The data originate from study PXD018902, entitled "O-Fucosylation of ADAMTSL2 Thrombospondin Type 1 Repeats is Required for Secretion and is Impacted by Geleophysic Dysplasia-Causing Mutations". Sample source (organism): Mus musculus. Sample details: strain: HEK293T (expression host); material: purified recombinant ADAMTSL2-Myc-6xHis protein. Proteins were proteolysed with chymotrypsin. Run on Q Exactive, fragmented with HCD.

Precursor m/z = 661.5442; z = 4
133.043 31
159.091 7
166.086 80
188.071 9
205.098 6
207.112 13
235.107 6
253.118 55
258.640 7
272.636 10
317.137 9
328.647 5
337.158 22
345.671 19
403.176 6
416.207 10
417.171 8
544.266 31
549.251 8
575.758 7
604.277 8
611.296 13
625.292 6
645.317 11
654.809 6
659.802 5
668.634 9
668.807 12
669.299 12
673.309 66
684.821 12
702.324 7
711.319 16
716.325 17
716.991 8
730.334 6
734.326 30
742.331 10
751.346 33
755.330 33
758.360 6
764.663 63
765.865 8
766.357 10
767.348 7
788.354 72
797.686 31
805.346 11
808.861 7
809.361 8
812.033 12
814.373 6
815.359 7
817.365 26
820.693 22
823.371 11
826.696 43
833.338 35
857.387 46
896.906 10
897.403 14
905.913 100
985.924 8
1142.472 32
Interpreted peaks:
y1 +F: 166.086
y2 +S: 253.118
y12^2: 751.346
y13^2 +D: 808.861
y14^2 +P: 857.387
y15^2 +P: 905.913
y15^3: 604.277
y16^2 +C[Carbamidomethyl]: 985.924
b2 +C[Carbamidomethyl]R: 317.137
b3 +V: 416.207
b4 +Q: 544.266
b4^2: 272.636
b5 +E: 673.309
b5^2: 337.158
b6 +C[Carbamidomethyl]: 833.338
b6^2: 417.171
b9 +PPD: 1142.472
b16^3: 668.634
b17^3 +Q: 711.319
b18^3 +C[Carbamidomethyl]: 764.663
b19^3 +V: 797.686
b20^3 +S: 826.696
y2-18: 235.107
y15-18^2: 896.906
y15-17^2: 897.403
b5-17^2: 328.647
b11-18^2: 669.299
a1: 133.043
a5: 645.317
a6: 805.346
y13^2+i: 809.361
Peptide: C[Carbamidomethyl]RVQEC[Carbamidomethyl]PPDGRSFREEQC[Carbamidomethyl]VSF (prob. 0.99)
Molecular formula: C108H167N35O37S3; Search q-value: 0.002; Source protein: ADAMTS-like protein 2 (Adamtsl2, Q7TSK7); Observed mass: 2642.148 Da; Order taken from the database: C1-R2, G10-E16